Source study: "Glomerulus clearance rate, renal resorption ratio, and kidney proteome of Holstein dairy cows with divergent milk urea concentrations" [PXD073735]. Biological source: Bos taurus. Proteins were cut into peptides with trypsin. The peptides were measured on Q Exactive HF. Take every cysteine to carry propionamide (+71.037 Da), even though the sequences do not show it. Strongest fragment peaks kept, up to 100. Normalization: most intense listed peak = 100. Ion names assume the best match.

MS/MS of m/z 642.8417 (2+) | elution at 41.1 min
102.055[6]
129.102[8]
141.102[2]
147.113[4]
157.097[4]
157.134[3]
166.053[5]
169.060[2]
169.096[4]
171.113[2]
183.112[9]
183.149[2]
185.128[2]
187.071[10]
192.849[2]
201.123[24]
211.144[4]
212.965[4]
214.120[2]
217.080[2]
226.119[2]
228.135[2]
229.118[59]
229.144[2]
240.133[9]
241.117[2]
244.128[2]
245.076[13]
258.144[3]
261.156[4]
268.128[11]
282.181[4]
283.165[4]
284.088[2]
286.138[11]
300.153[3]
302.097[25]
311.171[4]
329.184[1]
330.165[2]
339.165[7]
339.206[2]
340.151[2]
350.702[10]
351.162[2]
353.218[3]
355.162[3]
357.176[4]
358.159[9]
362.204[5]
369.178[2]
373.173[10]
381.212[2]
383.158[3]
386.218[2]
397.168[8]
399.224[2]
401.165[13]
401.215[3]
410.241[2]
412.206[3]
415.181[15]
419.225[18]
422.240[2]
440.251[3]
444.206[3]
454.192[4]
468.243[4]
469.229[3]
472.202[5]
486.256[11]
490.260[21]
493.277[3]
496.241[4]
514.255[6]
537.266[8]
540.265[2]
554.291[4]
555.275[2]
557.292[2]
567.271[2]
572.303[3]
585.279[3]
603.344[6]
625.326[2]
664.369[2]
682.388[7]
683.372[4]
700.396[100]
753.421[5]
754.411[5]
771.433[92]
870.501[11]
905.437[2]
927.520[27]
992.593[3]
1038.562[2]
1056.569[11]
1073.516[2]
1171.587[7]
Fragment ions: 147.11: y(1) +K, 261.16: y(2) +N, 362.20: y(3) +T, 419.23: y(4) +G, 490.26: y(5) +A, 603.34: y(6) +L, 700.40: y(7) +P, 350.70: y(7)++, 771.43: y(8) +A, 386.22: y(8)++, 870.50: y(9) +V, 927.52: y(10) +G, 1056.57: y(11) +Q(+0.98), 1171.59: y(12) +D, 229.12: b(2) +LD, 358.16: b(3) +Q(+0.98), 415.18: b(4) +G, 514.26: b(5) +V, 585.28: b(6) +A, 129.10: y(1)-H2O, 244.13: y(2)-NH3, 401.22: y(4)-H2O, 682.39: y(7)-H2O, 683.37: y(7)-NH3, 753.42: y(8)-H2O, 754.41: y(8)-NH3, 1038.56: y(11)-H2O, 340.15: b(3)-H2O, 397.17: b(4)-H2O, 496.24: b(5)-H2O, 567.27: b(6)-H2O, 201.12: a(2), 330.17: a(3), 486.26: a(5), 557.29: a(6), 141.10: int. AP-CO, 157.10: int. GV, 157.13: int. LA-CO, 169.10: int. AP, 171.11: int. VA, 183.15: int. PL-CO, 185.13: int. LA, 187.07: int. Q(+0.98)G, 211.14: int. PL, 217.08: int. DQ(+0.98)-CO, 228.14: int. GVA, 245.08: int. DQ(+0.98), 282.18: int. APL, 286.14: int. Q(+0.98)GV, 302.10: int. DQ(+0.98)G, 353.22: int. APLA, 357.18: int. Q(+0.98)GVA, 401.17: int. DQ(+0.98)GV, 440.25: int. PLAGT, 554.29: int. PLAGTN
Top hit: LDQ(+0.98)GVAPLAGTNK (confidence 99%)
Modified residues: deamidation on Q3
Formula: C55H93N15O20
Calculated monoisotopic mass: 1283.6721 Da
Precursor error: -2.6 ppm
Bond coverage: 12 of 12
Species: Bos taurus
Measured neutral mass: 1283.669 Da
Residues whose order the peaks leave open: none